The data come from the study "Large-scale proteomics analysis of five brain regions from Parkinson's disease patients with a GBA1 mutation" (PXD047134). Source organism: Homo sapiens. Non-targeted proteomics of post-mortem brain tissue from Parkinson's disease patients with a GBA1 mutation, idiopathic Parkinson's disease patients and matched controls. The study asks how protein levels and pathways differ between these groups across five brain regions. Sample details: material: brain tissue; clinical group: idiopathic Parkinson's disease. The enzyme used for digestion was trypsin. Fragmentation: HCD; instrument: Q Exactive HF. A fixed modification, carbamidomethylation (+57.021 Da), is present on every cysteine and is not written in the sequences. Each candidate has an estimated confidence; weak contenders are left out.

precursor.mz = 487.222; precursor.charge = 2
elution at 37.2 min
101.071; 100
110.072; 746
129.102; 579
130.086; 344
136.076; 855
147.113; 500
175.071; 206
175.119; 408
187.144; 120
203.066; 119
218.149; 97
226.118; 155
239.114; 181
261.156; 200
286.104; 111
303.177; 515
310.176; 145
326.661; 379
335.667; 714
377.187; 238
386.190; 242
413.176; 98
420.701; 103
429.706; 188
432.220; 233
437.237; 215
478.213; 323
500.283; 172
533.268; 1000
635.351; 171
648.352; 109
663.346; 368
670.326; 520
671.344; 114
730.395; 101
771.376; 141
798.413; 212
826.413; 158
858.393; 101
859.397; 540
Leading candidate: DSTHTEQR
ID confidence: 0.99
Modified residues: none | Formula: C37H60N14O17 | Share of listed intensity explained: 55% | Cleavages seen: 7 of 7 | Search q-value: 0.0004 | Source protein: Plasma membrane calcium-transporting ATPase 2 (ATP2B2, Q01814) | Location: 805-812 | Taxon: Homo sapiens | Measured neutral mass: 972.429 Da | Peptide ends: one end was not made by the enzyme | Order taken from the database: none
Explained peaks:
101.071; 100 immonium Q
110.072; 746 immonium H
129.102; 579 ?
130.086; 344 ?
136.076; 855 ?
147.113; 500 ?
175.071; 206 a2
175.119; 408 y1
187.144; 120 ?
203.066; 119 b2
218.149; 97 ?
226.118; 155 ?
239.114; 181 int. TH
261.156; 200 ?
286.104; 111 b3-H2O
303.177; 515 y2
310.176; 145 ?
326.661; 379 y5-H2O++
335.667; 714 y5++
377.187; 238 y6-H2O++
386.190; 242 y6++
413.176; 98 ?
420.701; 103 y7-H2O++
429.706; 188 y7++
432.220; 233 y3
437.237; 215 ?
478.213; 323 parent-H2O++
500.283; 172 ?
533.268; 1000 y4
635.351; 171 ?
648.352; 109 ?
663.346; 368 ?
670.326; 520 y5
671.344; 114 ?
730.395; 101 ?
771.376; 141 y6
798.413; 212 ?
826.413; 158 ?
858.393; 101 ?
859.397; 540 ?